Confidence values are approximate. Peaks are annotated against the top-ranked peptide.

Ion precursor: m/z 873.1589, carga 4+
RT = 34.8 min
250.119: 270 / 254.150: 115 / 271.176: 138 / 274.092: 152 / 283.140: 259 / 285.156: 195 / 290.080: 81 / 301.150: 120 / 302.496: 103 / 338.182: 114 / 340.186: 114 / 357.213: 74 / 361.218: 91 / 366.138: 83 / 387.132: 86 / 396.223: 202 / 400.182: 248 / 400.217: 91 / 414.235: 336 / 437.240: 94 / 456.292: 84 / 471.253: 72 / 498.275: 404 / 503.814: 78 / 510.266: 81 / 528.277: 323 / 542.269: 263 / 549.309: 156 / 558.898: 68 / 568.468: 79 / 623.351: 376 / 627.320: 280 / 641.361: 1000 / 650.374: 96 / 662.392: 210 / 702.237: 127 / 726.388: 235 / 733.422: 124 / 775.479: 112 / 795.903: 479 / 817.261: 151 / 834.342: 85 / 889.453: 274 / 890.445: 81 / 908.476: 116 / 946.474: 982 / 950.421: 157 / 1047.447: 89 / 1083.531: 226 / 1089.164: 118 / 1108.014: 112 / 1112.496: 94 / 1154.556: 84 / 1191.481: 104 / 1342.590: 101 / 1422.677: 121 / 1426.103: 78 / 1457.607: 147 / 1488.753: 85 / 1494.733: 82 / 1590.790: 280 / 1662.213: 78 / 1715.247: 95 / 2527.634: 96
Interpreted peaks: 361.22 (y3 +SVR) | 498.28 (y4 +H) | 627.32 (y5 +E) | 726.39 (y6 +V) | 889.45 (y7 +Y) | 946.47 (y8 +G) | 1083.53 (y9 +H) | 542.27 (y9^2) | 1590.79 (y14) | 795.90 (y14^2) | 908.48 (y16^2 +PK) | 285.16 (b3 +[Carbamidomethyl]-AVG) | 400.18 (b4 +D) | 528.28 (b5 +K) | 641.36 (b6 +L) | 1342.59 (b12) | 1457.61 (b13 +D) | 950.42 (b17^2) | 510.27 (b5-18) | 623.35 (b6-18) | 290.08 (EC[Carbamidomethyl] internal) | 301.15 (GDK internal) | 340.19 (LPE internal) | 357.21 (DKL internal) | 387.13 (PEC[Carbamidomethyl] internal) | 400.22 (VGDK internal) | 414.24 (GDKL internal) | 437.24 (PPEI internal) | 702.24 (PEC[Carbamidomethyl]EAD internal)
Candidate sequences:
1. [Carbamidomethyl]-AVGDKLPEC[Carbamidomethyl]EADDGC[Carbamidomethyl]PKPPEIAHGYVEHSVR - 75%

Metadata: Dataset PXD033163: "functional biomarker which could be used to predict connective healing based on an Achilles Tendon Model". The biological source of the sample is Homo sapiens. Sample details: material: Achilles tendon biopsy; clinical group: acute Achilles tendon rupture; method: C18 nanoLC, Q Exactive HF, data-dependent HCD. Enzyme: trypsin. How were the ions fragmented? By HCD.